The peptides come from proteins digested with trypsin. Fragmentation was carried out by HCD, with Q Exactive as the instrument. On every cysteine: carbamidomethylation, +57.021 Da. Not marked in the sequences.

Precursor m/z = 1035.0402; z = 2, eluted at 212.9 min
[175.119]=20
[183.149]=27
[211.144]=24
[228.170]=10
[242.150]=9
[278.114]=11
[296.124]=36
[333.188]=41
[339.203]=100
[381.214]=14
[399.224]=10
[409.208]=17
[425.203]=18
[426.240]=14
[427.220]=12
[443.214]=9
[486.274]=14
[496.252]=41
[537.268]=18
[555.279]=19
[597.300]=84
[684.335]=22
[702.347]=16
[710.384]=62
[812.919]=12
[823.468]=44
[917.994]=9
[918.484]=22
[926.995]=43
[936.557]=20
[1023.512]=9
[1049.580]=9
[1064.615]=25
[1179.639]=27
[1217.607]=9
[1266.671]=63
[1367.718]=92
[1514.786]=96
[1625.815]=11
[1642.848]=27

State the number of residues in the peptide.
18 residues long.

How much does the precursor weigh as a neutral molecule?
Evaluating 2 × (m/z − 1.00728) gives 2068.066 Da.

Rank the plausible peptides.
* ESPLQFTSDQLLLTYGTR 90%

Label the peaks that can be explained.
175.119 y1 | 183.149 int. PL-CO | 211.144 int. PL | 242.150 int. LQ | 296.124 b3-H2O | 333.188 y3 | 339.203 int. PLQ | 399.224 a4 | 409.208 b4-H2O | 427.220 b4 | 486.274 int. PLQF | 496.252 y4 | 537.268 b5-H2O | 555.279 b5 | 597.300 y5 | 684.335 b6-H2O | 702.347 b6 | 710.384 y6 | 812.919 y14-H2O²⁺ | 823.468 y7 | 917.994 y16-H2O²⁺ | 918.484 y16-NH3²⁺ | 926.995 y16²⁺ | 936.557 y8 | 1064.615 y9 | 1179.639 y10 | 1266.671 y11 | 1367.718 y12 | 1514.786 y13 | 1625.815 y14-NH3 | 1642.848 y14

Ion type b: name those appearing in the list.
b4, b5 and b6.

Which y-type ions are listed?
y1, y3, y4, y5, y6, y7, y8, y9, y10, y11, y12, y13, y14 and y16.

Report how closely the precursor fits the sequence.
The expected m/z is 1035.0311, making the error +8.8 ppm.

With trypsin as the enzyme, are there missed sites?
It has none.